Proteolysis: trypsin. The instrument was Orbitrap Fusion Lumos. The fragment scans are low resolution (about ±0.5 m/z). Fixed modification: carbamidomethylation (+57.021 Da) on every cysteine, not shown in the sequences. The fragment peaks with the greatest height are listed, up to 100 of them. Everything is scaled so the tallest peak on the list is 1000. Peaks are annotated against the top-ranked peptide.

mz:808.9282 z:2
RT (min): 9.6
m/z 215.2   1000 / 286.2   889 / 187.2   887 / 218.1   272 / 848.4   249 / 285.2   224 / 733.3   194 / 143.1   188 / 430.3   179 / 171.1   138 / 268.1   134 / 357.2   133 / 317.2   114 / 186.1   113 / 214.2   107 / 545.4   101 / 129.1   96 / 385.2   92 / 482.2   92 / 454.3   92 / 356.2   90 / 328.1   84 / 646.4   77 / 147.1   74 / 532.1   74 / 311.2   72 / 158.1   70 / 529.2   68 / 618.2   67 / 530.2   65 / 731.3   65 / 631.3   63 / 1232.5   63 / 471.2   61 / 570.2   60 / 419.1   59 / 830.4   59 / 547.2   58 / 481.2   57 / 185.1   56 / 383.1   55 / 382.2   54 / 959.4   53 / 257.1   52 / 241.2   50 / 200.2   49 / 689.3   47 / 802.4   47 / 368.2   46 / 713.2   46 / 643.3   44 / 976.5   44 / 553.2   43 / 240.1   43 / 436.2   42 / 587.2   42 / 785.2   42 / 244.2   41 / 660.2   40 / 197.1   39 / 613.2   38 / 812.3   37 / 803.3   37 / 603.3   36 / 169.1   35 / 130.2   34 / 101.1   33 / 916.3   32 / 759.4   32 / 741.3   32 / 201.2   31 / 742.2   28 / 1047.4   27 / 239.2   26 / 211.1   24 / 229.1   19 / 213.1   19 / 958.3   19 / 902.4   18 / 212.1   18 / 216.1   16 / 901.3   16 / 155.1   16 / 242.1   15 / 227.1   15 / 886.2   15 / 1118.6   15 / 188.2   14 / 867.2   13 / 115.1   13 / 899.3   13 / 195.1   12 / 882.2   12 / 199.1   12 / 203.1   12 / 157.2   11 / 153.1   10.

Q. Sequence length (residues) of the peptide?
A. Its length is 15 residues.

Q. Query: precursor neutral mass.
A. In daltons, 1615.842, from (m/z − 1.00728) × 2.

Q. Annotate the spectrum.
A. {"147.1": "y1", "532.1": "y5", "959.4": "y9", "215.2": "b2", "286.2": "b3", "129.1": "y1-18", "244.2": "y2-17", "356.2": "y3-18", "357.2": "y3-17", "197.1": "b2-18", "268.1": "b3-18", "187.2": "a2"}

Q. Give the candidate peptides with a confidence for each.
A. LTAEDKQDALSALNK
Estimated confidence: 0.95